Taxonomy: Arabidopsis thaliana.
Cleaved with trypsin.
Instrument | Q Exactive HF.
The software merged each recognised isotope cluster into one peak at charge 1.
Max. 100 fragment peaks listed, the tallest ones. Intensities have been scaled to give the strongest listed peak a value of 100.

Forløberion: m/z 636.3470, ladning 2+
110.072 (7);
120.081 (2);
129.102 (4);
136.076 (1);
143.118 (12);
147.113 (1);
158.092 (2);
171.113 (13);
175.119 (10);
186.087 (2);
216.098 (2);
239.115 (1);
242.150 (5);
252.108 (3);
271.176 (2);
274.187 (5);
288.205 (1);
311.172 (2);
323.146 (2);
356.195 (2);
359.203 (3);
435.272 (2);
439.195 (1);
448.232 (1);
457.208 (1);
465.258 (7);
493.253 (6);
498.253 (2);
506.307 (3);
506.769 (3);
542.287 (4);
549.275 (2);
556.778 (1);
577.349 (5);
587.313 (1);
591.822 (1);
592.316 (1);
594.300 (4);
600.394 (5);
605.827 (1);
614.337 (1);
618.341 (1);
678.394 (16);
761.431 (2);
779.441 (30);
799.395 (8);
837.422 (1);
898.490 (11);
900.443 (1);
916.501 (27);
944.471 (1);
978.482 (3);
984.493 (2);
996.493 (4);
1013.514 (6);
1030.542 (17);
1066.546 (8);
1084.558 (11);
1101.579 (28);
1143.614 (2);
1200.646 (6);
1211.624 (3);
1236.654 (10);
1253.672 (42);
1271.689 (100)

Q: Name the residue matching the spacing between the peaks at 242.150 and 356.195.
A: Subtraction gives 114.045, which matches the residue mass of asparagine (N) (114.043).

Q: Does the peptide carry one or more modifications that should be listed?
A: No reportable modification.

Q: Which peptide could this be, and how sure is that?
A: AVANHTTAAFIR
Confidence: very high, 99%
Runners-up: none in contention

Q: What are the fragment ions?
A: 175.119 [y1] | 288.205 [y2] | 435.272 [y3] | 506.307 [y4] | 577.349 [y5] | 678.394 [y6] | 779.441 [y7] | 916.501 [y8] | 1030.542 [y9] | 1101.579 [y10] | 1200.646 [y11] | 171.113 [b2] | 242.150 [b3] | 356.195 [b4] | 493.253 [b5] | 594.300 [b6] | 837.422 [b9] | 984.493 [b10] | 158.092 [y1-NH3] | 271.176 [y2-NH3] | 761.431 [y7-H2O] | 898.490 [y8-H2O] | 1013.514 [y9-NH3] | 506.769 [y9-H2O++] | 1084.558 [y10-NH3] | 542.287 [y10-H2O++] | 591.822 [y11-H2O++] | 592.316 [y11-NH3++] | 143.118 [a2] | 465.258 [a5] | 1271.689 [prec] | 186.087 [int AN] | 239.115 [int HT] | 252.108 [int NH] | 323.146 [int ANH] | 110.072 [immonium H] | 120.081 [immonium F]

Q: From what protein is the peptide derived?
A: 26S proteasome regulatory subunit 6B homolog (RPT3, Q9SEI4), residues 208 to 219 (other genes whose proteins hold it: 1).

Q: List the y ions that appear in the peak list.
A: y1, y2, y3, y4, y5, y6, y7, y8, y9, y10 and y11.

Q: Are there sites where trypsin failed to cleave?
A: No missed sites.